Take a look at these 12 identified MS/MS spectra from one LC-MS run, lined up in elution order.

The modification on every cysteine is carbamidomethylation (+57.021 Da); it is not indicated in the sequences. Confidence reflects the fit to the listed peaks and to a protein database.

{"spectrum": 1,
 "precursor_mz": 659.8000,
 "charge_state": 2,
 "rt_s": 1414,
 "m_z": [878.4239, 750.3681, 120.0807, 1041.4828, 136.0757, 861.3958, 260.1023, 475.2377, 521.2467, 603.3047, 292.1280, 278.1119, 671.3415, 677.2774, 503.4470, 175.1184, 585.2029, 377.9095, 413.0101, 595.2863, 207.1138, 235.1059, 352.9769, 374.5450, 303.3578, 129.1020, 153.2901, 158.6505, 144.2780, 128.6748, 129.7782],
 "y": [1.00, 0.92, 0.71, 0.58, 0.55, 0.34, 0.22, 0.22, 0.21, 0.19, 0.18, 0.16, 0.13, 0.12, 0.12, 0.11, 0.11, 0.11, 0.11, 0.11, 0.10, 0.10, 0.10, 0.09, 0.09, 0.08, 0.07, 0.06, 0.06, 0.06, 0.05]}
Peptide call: [+43.0058]-SFYQFQHYR
Assignment confidence: almost certain, 99%
Lower-ranked matches: none
Modified residues: carbamylation on the N-terminus; Explained intensity: 76%; Protein: Exosome RNA helicase MTR4 (MTREX, P42285); Stretches of unproven order: S1-F2, H7-Y8
Fragment assignments:
  120.0807 imm. F
  136.0757 imm. Y
  175.1184 y1
  260.1023 b2-H2O
  278.1119 b2
  292.1280 int(YQ)
  475.2377 y3
  521.2467 y7^2
  603.3047 y4
  750.3681 y5
  861.3958 y6-NH3
  878.4239 y6
  1041.4828 y7

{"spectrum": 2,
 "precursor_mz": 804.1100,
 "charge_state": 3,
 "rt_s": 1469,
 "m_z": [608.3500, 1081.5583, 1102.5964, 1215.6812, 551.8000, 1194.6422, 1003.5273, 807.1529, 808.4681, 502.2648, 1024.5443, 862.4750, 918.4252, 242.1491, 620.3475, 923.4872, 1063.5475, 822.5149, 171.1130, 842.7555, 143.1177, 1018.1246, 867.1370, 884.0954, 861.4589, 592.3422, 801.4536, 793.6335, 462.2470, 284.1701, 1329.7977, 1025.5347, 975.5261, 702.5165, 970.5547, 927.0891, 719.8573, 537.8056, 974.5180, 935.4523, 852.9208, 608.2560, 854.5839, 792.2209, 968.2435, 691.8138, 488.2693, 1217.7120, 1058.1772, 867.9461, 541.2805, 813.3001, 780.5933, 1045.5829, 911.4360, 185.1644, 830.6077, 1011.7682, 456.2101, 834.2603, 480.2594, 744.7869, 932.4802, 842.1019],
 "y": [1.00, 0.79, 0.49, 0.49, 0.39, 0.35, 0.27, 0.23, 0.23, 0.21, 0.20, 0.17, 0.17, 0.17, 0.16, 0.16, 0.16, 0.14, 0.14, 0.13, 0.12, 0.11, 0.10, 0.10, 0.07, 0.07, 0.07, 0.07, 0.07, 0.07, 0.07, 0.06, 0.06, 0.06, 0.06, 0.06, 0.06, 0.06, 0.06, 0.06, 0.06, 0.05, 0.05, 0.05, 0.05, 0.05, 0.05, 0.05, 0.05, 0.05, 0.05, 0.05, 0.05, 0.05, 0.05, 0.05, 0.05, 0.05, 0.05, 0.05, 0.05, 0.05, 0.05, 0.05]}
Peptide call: GLAIQHPGTQVLIGTDSIPNLHK as its M+1 isotope
Assignment confidence: highly likely, 90%
Lower-ranked matches: none
Modified residues: none; Explained intensity: 64%; Protein: E3 ubiquitin-protein ligase UBR4 (UBR4, Q5T4S7); Stretches of unproven order: G1-L2, I4-H6, P7-Q10, S17-I18, P19-L21, H22-K23
Fragment assignments:
  143.1177 a2
  171.1130 b2
  242.1491 b3
  284.1701 y2
  462.2470 y8^2
  502.2648 b10^2
  541.2805 y10^2
  551.8000 b11^2
  608.3500 y5
  620.3475 b6
  808.4681 y7
  923.4872 y8
  975.5261 a10
  1003.5273 b10
  1024.5443 y9
  1063.5475 y10-H2O
  1081.5583 y10
  1102.5964 b11
  1194.6422 y11
  1215.6812 b12

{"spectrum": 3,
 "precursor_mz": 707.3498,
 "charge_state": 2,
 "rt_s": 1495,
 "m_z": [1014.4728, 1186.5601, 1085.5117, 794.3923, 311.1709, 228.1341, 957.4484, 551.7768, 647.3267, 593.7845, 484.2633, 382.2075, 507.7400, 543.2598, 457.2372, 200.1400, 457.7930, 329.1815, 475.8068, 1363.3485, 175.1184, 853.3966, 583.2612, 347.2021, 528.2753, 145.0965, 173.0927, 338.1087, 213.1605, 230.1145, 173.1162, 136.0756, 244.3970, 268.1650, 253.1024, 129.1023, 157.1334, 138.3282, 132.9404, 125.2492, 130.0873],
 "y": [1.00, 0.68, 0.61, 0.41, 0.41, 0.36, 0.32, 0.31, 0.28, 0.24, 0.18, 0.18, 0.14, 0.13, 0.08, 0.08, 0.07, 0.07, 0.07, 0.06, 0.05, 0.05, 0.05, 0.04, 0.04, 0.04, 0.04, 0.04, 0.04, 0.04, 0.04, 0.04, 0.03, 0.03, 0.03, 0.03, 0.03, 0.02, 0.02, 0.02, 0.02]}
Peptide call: [+43.0058]-AITAGYFYHTAR
Assignment confidence: almost certain, 99%
Lower-ranked matches: none
Modified residues: carbamylation on the N-terminus; Explained intensity: 85%; Protein: Pre-mRNA-splicing factor ATP-dependent RNA helicase DHX16 (DHX16, O60231); Stretches of unproven order: A1-I2, T10-A11
Fragment assignments:
  136.0756 imm. Y
  145.0965 int(TA-CO)
  173.0927 int(TA)
  175.1184 y1
  200.1400 a2
  228.1341 b2
  230.1145 int(TAG)
  311.1709 b3-H2O
  329.1815 b3
  347.2021 y3
  382.2075 b4-H2O
  457.2372 b5
  484.2633 y4
  507.7400 y8^2
  543.2598 y9^2
  593.7845 y10^2
  647.3267 y5
  794.3923 y6
  957.4484 y7
  1014.4728 y8
  1085.5117 y9
  1186.5601 y10

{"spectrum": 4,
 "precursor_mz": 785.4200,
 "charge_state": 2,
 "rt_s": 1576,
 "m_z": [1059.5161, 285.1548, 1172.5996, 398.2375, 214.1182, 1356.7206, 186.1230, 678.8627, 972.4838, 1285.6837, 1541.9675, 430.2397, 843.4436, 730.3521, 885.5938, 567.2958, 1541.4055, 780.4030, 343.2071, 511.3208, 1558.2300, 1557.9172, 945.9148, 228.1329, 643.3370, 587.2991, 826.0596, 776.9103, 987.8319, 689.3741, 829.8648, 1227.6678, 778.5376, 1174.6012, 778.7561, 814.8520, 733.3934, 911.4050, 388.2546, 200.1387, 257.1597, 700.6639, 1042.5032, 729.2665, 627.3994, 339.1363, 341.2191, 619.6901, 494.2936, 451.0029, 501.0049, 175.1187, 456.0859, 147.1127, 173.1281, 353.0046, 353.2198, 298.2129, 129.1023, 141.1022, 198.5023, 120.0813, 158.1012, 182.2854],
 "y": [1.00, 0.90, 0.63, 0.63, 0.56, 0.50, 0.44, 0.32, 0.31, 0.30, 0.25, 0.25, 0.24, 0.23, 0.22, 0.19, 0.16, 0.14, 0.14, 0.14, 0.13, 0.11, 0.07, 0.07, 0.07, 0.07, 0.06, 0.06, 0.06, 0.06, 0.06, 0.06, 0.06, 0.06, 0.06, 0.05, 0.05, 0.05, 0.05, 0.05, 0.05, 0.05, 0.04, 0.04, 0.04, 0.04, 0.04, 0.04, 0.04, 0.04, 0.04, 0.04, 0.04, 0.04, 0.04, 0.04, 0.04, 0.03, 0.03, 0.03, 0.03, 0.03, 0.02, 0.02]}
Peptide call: NVALLSQ[+0.9840]LYHSPAR
Assignment confidence: almost certain, 99%
Lower-ranked matches: none
Modified residues: deamidation on Q7; Explained intensity: 72%; Protein: ELAV-like protein 1 (ELAVL1, Q15717); Stretches of unproven order: N1-V2, P12-A13
Fragment assignments:
  175.1187 y1
  186.1230 a2
  214.1182 b2
  257.1597 a3
  285.1548 b3
  298.2129 int(ALL)
  343.2071 y3
  398.2375 b4
  430.2397 y4
  494.2936 b5-NH3
  511.3208 b5
  567.2958 y5
  678.8627 y12^2
  730.3521 y6
  776.9103 p-NH3^2
  843.4436 y7
  972.4838 y8
  1059.5161 y9
  1172.5996 y10
  1285.6837 y11
  1356.7206 y12

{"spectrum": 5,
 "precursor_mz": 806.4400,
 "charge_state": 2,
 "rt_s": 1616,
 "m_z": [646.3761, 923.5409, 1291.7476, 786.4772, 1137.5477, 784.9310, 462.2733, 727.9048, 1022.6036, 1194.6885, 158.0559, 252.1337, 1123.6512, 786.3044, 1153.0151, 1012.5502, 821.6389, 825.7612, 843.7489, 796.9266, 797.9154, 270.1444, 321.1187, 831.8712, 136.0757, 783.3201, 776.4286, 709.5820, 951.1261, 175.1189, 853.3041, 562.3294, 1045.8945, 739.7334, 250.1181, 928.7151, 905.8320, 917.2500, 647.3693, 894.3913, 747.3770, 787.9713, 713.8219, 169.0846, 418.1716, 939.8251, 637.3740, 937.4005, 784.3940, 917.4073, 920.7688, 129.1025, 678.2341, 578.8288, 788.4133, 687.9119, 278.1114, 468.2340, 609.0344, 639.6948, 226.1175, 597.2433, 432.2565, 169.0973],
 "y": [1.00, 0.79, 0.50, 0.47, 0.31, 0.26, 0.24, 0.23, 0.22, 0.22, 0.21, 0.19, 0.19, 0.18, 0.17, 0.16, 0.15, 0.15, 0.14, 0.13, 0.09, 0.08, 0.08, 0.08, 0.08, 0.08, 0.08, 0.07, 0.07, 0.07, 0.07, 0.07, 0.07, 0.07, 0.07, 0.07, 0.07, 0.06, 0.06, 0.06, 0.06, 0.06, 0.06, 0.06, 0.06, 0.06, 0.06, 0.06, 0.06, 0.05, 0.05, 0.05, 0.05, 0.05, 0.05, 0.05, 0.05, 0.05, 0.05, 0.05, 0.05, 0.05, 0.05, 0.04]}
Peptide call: [+43.0058]-NYPATVHGALLSGLR
Assignment confidence: highly likely, 90%
Lower-ranked matches: none
Modified residues: carbamylation on the N-terminus; Explained intensity: 57%; Protein: Lysine-specific histone demethylase 1A (KDM1A, O60341); Stretches of unproven order: G8-L11, S12-L14
Fragment assignments:
  136.0757 imm. Y
  158.0559 b1
  169.0973 int(PA)
  175.1189 y1
  252.1337 int(PAT-H2O)
  270.1444 int(PAT)
  321.1187 b2
  418.1716 b3
  432.2565 y4
  462.2733 y9^2
  562.3294 y11^2
  637.3740 y13-H2O^2
  646.3761 y13^2
  727.9048 y14^2
  786.4772 y8
  797.9154 p-NH3^2
  923.5409 y9
  1022.6036 y10
  1123.6512 y11
  1194.6885 y12
  1291.7476 y13

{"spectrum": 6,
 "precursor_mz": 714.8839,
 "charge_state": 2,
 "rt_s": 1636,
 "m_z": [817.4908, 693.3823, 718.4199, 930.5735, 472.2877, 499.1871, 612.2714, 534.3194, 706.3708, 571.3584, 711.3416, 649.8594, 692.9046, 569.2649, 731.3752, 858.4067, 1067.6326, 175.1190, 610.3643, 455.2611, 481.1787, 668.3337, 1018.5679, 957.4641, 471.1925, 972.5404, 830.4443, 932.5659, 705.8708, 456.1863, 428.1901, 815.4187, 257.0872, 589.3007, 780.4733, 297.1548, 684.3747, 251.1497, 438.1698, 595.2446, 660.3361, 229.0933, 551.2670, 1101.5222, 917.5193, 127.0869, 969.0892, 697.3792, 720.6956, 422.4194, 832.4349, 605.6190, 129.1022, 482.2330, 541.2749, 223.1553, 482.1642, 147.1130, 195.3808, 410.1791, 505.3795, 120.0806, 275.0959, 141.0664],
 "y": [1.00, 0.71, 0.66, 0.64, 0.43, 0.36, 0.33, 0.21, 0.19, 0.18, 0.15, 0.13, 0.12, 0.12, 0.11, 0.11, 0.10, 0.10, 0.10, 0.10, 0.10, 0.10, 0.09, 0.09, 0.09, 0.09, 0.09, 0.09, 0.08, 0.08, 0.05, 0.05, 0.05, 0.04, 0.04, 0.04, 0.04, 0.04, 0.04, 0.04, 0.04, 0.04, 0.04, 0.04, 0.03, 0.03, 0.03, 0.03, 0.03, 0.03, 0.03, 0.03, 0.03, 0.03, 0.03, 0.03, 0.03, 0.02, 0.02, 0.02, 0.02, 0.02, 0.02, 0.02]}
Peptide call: [+43.0058]-SSGSHLVFVPSLR
Assignment confidence: almost certain, 99%
Lower-ranked matches: none
Modified residues: carbamylation on the N-terminus; Explained intensity: 66%; Protein: DNA polymerase alpha subunit B (POLA2, Q14181); Stretches of unproven order: S2-G3, P10-L12
Fragment assignments:
  120.0806 imm. F
  175.1190 y1
  223.1553 int(HL-CO)
  251.1497 int(HL)
  257.0872 b3-H2O
  275.0959 b3
  455.2611 y4-NH3
  471.1925 a5
  472.2877 y4
  481.1787 b5-H2O
  499.1871 b5
  534.3194 y9^2
  571.3584 y5
  612.2714 b6
  649.8594 y12^2
  705.8708 p-H2O^2
  706.3708 p-NH3^2
  711.3416 b7
  718.4199 y6
  817.4908 y7
  858.4067 b8
  930.5735 y8
  957.4641 b9
  1067.6326 y9

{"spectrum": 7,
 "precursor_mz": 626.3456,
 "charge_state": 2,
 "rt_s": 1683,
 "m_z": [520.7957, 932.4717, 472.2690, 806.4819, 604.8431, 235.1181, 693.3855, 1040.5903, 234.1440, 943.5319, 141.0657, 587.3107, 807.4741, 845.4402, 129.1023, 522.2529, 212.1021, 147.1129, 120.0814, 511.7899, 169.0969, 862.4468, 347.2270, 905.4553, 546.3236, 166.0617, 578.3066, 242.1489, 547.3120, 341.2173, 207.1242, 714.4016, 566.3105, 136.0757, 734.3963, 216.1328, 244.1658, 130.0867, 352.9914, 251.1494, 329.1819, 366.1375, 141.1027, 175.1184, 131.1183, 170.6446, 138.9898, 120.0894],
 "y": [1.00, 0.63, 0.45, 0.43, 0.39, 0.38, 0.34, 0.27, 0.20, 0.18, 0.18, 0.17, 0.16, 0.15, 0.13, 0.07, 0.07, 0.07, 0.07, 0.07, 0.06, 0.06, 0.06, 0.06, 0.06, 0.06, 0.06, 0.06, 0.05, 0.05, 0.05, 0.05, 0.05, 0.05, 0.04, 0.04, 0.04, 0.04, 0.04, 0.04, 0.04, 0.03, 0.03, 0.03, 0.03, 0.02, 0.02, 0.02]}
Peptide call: [+43.0058]-PAPHLFAQLSK
Assignment confidence: almost certain, 99%
Lower-ranked matches: none
Modified residues: carbamylation on the N-terminus; Explained intensity: 67%; Protein: CCR4-NOT transcription complex subunit 1 (CNOT1, A5YKK6); Stretches of unproven order: A7-Q8
Fragment assignments:
  120.0814 imm. F
  129.1023 y1-H2O
  130.0867 y1-NH3
  141.0657 b1
  141.1027 int(AP-CO)
  147.1129 y1
  169.0969 int(AP)
  207.1242 int(PH-CO)
  212.1021 b2
  216.1328 y2-H2O
  234.1440 y2
  235.1181 int(PH)
  242.1489 int(QL)
  251.1494 int(HL)
  329.1819 int(QLS)
  347.2270 y3
  472.2690 y8^2
  511.7899 y9-H2O^2
  520.7957 y9^2
  546.3236 y5
  547.3120 y10-H2O^2
  566.3105 int(PHLFA)
  693.3855 y6
  806.4819 y7
  905.4553 b8
  943.5319 y8
  1040.5903 y9

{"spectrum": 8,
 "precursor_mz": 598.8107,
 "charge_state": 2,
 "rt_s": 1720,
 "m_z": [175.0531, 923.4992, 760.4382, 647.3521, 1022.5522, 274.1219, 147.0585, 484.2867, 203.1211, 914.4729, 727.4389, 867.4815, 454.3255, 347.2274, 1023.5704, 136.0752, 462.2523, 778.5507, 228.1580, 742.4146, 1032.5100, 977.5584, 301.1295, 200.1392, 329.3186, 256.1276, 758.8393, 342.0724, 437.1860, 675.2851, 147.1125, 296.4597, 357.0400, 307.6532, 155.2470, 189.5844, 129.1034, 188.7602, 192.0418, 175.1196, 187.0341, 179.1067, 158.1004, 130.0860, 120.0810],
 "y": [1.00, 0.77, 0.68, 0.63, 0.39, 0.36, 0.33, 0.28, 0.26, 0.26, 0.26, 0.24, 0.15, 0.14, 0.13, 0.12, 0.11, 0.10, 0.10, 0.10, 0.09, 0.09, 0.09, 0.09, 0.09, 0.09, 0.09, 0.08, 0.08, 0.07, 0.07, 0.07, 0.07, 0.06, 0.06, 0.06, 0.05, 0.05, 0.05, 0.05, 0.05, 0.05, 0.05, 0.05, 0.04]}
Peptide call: [+43.0058]-MVYIYHSLK
Assignment confidence: almost certain, 99%
Lower-ranked matches: none
Modified residues: carbamylation on the N-terminus; Explained intensity: 65%; Protein: Ribosomal oxygenase 2 (RIOX2, Q8IUF8); Stretches of unproven order: S7-L8
Fragment assignments:
  129.1034 y1-H2O
  130.0860 y1-NH3
  136.0752 imm. Y
  147.0585 a1
  147.1125 y1
  175.0531 b1
  274.1219 b2
  301.1295 int(YH)
  347.2274 y3
  437.1860 b3
  462.2523 y7^2
  484.2867 y4
  647.3521 y5
  742.4146 y6-H2O
  760.4382 y6
  923.4992 y7
  1022.5522 y8

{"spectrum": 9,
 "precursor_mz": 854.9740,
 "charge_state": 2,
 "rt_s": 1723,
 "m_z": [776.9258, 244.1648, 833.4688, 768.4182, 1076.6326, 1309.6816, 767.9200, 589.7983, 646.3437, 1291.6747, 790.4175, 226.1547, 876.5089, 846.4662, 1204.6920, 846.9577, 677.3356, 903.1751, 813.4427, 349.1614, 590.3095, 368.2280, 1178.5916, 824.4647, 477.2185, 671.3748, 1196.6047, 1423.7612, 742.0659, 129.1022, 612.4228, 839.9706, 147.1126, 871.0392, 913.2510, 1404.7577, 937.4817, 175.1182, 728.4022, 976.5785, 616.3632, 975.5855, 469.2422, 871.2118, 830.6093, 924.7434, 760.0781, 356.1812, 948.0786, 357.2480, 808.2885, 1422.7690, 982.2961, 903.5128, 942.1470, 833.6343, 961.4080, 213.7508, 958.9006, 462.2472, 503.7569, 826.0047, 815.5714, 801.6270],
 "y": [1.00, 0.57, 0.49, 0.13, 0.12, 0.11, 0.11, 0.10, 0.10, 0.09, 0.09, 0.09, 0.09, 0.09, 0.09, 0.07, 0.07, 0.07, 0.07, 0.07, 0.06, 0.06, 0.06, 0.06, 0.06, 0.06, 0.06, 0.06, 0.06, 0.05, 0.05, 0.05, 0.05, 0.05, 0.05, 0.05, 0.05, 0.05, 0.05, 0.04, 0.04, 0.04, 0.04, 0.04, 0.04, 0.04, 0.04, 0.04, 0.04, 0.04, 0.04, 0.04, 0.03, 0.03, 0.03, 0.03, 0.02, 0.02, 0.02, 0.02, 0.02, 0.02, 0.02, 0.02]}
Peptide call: [+43.0058]-LPGGHQTVLFSATLPK
Assignment confidence: almost certain, 99%
Lower-ranked matches: none
Modified residues: carbamylation on the N-terminus; Explained intensity: 49%; Protein: ATP-dependent RNA helicase DDX54 (DDX54, Q8TDD1); Stretches of unproven order: L9-F10, S11-T13
Fragment assignments:
  129.1022 a1
  147.1126 y1
  226.1547 a2
  244.1648 y2
  349.1614 int(PGGH)
  357.2480 y3
  477.2185 int(PGGHQ)
  616.3632 y6
  671.3748 y12^2
  728.4022 y14^2
  767.9200 y15-H2O^2
  768.4182 y15-NH3^2
  776.9258 y15^2
  876.5089 y8
  975.5855 y9
  1076.6326 y10
  1204.6920 y11

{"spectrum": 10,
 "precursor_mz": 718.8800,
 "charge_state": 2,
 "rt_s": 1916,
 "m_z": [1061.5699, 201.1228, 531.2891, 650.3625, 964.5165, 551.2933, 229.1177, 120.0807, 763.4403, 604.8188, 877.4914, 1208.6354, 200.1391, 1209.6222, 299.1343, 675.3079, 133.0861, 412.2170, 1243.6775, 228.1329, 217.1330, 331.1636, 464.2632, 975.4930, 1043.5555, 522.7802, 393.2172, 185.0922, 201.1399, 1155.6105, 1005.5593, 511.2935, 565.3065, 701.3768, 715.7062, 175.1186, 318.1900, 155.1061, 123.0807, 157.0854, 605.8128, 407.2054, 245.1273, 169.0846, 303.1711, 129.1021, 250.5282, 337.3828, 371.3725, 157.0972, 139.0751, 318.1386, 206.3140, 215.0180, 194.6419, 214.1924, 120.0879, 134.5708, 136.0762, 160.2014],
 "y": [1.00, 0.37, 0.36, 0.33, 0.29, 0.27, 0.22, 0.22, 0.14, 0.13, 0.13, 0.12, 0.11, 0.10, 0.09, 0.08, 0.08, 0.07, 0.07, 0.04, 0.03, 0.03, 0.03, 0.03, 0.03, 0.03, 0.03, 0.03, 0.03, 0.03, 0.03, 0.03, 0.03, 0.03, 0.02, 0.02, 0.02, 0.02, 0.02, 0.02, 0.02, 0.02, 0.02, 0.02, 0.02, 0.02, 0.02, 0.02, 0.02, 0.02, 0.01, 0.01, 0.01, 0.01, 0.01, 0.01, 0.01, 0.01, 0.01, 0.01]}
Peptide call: N[+0.9840]IFPSNLVSAAFR
Assignment confidence: almost certain, 99%
Lower-ranked matches: none
Modified residues: deamidation on N1; Explained intensity: 82%; Protein: Neutral amino acid transporter B(0) (SLC1A5, Q15758); Stretches of unproven order: N1-I2, A11-F12
Fragment assignments:
  120.0807 imm. F
  157.0972 int(PS-CO)
  175.1186 y1
  185.0922 int(PS)
  200.1391 int(NL-CO)
  201.1228 a2
  201.1399 int(NL-CO) M+1
  217.1330 int(FP-CO)
  228.1329 int(NL)
  229.1177 b2
  245.1273 int(FP)
  299.1343 int(PSN)
  393.2172 y3
  412.2170 int(PSNL)
  464.2632 y4
  522.7802 y10-NH3^2
  531.2891 y10^2
  551.2933 y5
  604.8188 y11^2
  650.3625 y6
  763.4403 y7
  877.4914 y8
  964.5165 y9
  1043.5555 y10-H2O
  1061.5699 y10
  1208.6354 y11

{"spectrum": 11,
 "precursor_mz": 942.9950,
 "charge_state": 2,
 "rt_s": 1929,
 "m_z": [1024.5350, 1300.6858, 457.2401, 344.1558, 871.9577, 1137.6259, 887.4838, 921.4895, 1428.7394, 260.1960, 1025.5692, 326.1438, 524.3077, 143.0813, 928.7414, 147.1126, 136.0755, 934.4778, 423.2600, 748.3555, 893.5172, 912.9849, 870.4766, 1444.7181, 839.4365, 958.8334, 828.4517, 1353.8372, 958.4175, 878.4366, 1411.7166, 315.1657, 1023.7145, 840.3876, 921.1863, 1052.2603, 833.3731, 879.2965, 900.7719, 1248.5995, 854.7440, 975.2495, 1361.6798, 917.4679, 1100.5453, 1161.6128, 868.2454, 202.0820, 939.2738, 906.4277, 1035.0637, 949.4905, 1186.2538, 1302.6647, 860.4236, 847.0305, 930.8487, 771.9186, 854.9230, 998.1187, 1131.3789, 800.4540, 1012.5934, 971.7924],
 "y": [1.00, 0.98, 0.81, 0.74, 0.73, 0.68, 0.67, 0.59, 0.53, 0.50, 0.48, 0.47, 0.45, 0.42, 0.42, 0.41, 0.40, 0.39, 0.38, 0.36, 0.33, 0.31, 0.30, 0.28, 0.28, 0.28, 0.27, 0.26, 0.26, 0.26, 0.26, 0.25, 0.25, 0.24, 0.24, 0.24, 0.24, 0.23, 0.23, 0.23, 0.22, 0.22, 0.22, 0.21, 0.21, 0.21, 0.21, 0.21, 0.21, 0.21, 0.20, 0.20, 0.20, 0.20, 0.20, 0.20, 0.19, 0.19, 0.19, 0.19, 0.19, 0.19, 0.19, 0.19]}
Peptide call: [+43.0058]-VSNLQYLHSYLTYIK
Assignment confidence: almost certain, 99%
Lower-ranked matches: none
Modified residues: carbamylation on the N-terminus; Explained intensity: 54%; Protein: Signal recognition particle subunit SRP68 (SRP68, Q9UHB9); Stretches of unproven order: S2-N3
Fragment assignments:
  136.0755 imm. Y
  143.0813 b1
  147.1126 y1
  202.0820 int(SN)
  260.1960 y2
  315.1657 int(SNL)
  326.1438 b3-H2O
  344.1558 b3
  423.2600 y3
  457.2401 b4
  524.3077 y4
  748.3555 b6
  800.4540 y6
  871.9577 y14^2
  887.4838 y7
  934.4778 p-NH3^2
  1024.5350 y8
  1137.6259 y9
  1248.5995 b10
  1300.6858 y10
  1361.6798 b11
  1411.7166 y11-NH3
  1428.7394 y11
  1444.7181 b12-H2O

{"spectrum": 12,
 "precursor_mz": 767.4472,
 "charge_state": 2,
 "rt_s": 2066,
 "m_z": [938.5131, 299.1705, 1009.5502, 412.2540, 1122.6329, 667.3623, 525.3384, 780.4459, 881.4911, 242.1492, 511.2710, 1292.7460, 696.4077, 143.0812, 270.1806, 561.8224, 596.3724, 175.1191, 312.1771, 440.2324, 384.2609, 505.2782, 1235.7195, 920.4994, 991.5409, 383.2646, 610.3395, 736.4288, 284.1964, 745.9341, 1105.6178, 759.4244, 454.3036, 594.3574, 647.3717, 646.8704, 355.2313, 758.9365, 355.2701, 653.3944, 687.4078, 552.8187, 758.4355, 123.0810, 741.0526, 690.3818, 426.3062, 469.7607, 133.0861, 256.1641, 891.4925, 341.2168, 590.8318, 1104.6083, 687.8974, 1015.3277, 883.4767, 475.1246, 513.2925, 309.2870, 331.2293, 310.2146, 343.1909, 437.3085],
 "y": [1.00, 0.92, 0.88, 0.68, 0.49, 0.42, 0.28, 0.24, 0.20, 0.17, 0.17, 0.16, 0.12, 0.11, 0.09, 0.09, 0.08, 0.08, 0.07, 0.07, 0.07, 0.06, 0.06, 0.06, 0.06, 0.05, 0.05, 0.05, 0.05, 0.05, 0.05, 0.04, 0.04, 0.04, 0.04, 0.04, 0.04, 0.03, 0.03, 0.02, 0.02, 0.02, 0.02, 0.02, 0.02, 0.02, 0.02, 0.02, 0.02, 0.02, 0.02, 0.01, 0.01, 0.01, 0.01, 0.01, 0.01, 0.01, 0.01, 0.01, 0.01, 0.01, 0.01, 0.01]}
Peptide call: [+43.0058]-VVGLLAGTLGVAQHR
Assignment confidence: almost certain, 99%
Lower-ranked matches: none
Modified residues: carbamylation on the N-terminus; Explained intensity: 94%; Protein: 2-(3-amino-3-carboxypropyl)histidine synthase subunit 2 (DPH2, Q9BQC3); Stretches of unproven order: none
Fragment assignments:
  143.0812 b1
  175.1191 y1
  242.1492 b2
  270.1806 int(VGL)
  284.1964 int(GLL)
  299.1705 b3
  312.1771 y2
  341.2168 int(LGVA)
  355.2313 int(GLLA)
  383.2646 int(VGLL)
  384.2609 a4
  412.2540 b4
  440.2324 y3
  469.7607 y9^2
  505.2782 y10^2
  511.2710 y4
  525.3384 b5
  552.8187 y11-H2O^2
  561.8224 y11^2
  596.3724 b6
  610.3395 y5
  646.8704 y13^2
  647.3717 y13^2 M+1
  653.3944 b7
  667.3623 y6
  687.4078 y14-H2O^2
  687.8974 y14-NH3^2
  696.4077 y14^2
  736.4288 b8-H2O
  758.4355 p-H2O^2
  758.9365 p-NH3^2
  780.4459 y7
  881.4911 y8
  920.4994 y9-H2O
  938.5131 y9
  991.5409 y10-H2O
  1009.5502 y10
  1105.6178 y11-NH3
  1122.6329 y11
  1235.7195 y12
  1292.7460 y13

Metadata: The sample is from Homo sapiens. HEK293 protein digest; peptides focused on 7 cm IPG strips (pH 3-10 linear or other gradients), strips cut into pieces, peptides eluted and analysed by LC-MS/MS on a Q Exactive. The digestion used trypsin. Peptides were fragmented with HCD.